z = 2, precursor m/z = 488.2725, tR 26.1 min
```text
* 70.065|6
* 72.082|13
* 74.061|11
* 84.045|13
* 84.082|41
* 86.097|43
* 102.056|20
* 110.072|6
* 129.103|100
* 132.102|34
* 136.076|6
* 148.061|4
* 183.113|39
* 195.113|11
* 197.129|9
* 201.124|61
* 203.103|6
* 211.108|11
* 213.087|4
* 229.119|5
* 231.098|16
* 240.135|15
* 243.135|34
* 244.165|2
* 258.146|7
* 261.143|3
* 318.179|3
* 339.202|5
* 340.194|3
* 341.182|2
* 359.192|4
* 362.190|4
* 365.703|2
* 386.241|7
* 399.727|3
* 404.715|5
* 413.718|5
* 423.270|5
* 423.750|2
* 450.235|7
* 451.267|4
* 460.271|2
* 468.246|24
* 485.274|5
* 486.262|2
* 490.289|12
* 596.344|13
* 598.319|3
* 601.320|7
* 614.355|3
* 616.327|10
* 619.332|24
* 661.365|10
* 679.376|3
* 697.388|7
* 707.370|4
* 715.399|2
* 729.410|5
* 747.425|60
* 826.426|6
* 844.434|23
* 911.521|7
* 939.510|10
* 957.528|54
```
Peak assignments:
* 132.102 = y(1) +L
* 261.143 = y(2) +E
* 362.190 = y(3) +T
* 490.289 = y(4) +K
* 619.332 = y(5) +E
* 747.425 = y(6) +K
* 423.750 = y(7)++ +V
* 229.119 = b(2) +EV
* 486.262 = b(4) +KE
* 614.355 = b(5) +K
* 715.399 = b(6) +T
* 844.434 = b(7) +E
* 243.135 = y(2)-H2O
* 601.320 = y(5)-H2O
* 729.410 = y(6)-H2O
* 365.703 = y(6)-NH3++
* 211.108 = b(2)-H2O
* 339.202 = b(3)-H2O
* 468.246 = b(4)-H2O
* 596.344 = b(5)-H2O
* 697.388 = b(6)-H2O
* 826.426 = b(7)-H2O
* 413.718 = b(7)-H2O++
* 102.056 = a(1)
* 201.124 = a(2)
* 203.103 = internal TE-CO
* 213.087 = internal TE-H2O
* 231.098 = internal TE
* 240.135 = internal KE-H2O
* 258.146 = internal KE
* 341.182 = internal EKT-H2O
* 359.192 = internal EKT
* 386.241 = internal KEK
* 72.082 = immonium V
* 74.061 = immonium T
* 84.045 = immonium E-H2O
* 84.082 = immonium K-NH3
* 86.097 = immonium L/I
Leading candidate: EVKEKTEL, very strong, 99%
Molecular formula: C42H74N10O16; Calculated monoisotopic mass: 974.5284 Da; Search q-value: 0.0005; Protein: Centromere protein F (CENPF, P49454); Protein's organism: Homo sapiens; Residues the ladder does not order: none

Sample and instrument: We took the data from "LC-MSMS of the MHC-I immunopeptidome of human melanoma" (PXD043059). Sample species: Homo sapiens. These are peptides measured without any protease digest. Spectra were acquired on orbitrap.